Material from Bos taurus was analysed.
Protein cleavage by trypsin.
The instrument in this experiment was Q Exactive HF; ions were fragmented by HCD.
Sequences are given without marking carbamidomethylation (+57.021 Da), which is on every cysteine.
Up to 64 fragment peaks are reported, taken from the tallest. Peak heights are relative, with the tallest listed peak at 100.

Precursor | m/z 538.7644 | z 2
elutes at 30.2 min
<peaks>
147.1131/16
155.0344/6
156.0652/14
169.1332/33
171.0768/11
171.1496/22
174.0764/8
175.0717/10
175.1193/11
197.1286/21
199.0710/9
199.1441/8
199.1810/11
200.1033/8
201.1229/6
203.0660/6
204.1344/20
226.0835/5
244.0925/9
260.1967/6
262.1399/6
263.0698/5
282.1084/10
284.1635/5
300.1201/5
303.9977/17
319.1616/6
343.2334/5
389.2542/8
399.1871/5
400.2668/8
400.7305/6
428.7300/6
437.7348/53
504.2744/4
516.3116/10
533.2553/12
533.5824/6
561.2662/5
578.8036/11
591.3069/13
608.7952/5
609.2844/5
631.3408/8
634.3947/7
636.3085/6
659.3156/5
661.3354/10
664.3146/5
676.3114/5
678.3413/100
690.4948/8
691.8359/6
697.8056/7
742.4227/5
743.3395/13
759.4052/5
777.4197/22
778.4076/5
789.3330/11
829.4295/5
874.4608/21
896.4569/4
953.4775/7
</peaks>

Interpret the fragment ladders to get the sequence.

Precursor at m/z 538.7644 and 2+, hence neutral mass 1075.514 Da.

y series | from C-terminus | start H2O + H+ (19.018):
y1 175.1193: +156.1015 = R
y3 389.2542: +214.1349 = tentatively L/I + T, order unknown
y4 504.2744: +115.0202 = D
y5 591.3069: +87.0325 = S
y6 678.3413: +87.0344 = S
y7 777.4197: +99.0784 = V
y8 874.4608: +97.0411 = P
Subtract the last y ion from the whole peptide (MH+): 202.06 = tentatively A + M, or D + S, order unknown

Starting from a proton (1.007), the b series reads from the N-terminus:
b2 203.0660: +202.0587 = tentatively A + M, or D + S, order unknown
b3 300.1201: +97.0541 = P
b4 399.1871: +99.0670 = V

From these steps alone: <gap 202.0587>PVSSD<gap 214.1349>R.

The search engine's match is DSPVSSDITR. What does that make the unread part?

DS weighs 202.059, for the gap of 202.0587.
IT weighs 214.132, for the gap of 214.1349.
Its calculated mass is 1075.515 Da, and the precursor gives 1075.514.

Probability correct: 99%
Peak assignments: 175.0717 (a2); 175.1193 (y1); 203.0660 (b2); 282.1084 (b3-H2O); 300.1201 (b3); 389.2542 (y3); 399.1871 (b4); 428.7300 (y8-H2O^2); 437.7348 (y8^2); 504.2744 (y4); 591.3069 (y5); 678.3413 (y6); 759.4052 (y7-H2O); 777.4197 (y7); 874.4608 (y8)